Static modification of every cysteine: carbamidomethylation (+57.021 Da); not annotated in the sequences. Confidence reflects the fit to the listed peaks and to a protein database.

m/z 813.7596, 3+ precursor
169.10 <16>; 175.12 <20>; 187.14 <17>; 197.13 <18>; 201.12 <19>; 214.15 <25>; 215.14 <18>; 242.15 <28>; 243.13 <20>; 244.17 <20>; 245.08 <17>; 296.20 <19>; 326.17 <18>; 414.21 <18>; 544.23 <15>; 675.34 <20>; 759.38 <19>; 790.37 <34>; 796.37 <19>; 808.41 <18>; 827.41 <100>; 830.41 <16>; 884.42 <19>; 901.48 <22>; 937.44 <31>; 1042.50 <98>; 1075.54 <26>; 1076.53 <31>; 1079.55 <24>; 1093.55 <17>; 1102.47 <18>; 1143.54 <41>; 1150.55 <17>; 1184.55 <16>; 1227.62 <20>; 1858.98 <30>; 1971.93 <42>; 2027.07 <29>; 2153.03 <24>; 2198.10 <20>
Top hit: QLILELESQSAGKPDAPCQINK
How sure: 0.90
Modified residues: only the fixed ones
Molecular formula: C104H175N29O36S
Monoisotopic mass: 2438.2475 Da
Precursor mass error: +3.9 ppm
Intensity explained: 26%
Bond coverage: 6 of 21
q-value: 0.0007
Protein match: Striatin (strn, A1L1U1)
Organism: Danio rerio
Stretches of unproven order: Q1-L2, E5-A11, G12-K13, P14-D15, P17-K22
Marked peaks: 214.15 a2; 242.15 b2; 759.38 y6; 830.41 y7; 1042.50 y9; 1227.62 y11; 1971.93 y18; 2198.10 y20

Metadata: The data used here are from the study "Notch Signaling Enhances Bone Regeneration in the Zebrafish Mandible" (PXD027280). This one is from Danio rerio. Recorded for this sample: material: regenerating mandible tissue. enzyme=trypsin. Run on Q Exactive HF. Multiply charged fragments may be listed at their singly charged m/z, since the data were charge-deconvoluted.